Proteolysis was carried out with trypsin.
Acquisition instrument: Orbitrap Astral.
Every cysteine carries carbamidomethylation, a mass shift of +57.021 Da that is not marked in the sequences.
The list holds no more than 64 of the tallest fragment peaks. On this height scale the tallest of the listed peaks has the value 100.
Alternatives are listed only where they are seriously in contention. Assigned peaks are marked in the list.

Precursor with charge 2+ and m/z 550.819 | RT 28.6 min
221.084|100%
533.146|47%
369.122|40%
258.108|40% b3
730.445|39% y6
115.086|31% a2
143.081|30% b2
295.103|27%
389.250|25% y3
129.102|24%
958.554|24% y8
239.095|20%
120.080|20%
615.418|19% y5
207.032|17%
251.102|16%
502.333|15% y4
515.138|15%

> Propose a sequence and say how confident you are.
AADLDLLLTR 99%

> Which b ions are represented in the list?
b2 and b3.

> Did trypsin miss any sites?
No missed cleavages.

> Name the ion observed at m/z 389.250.
m/z 389.250 is identified as y3, representing the last 3 residues (LTR), charge 1+.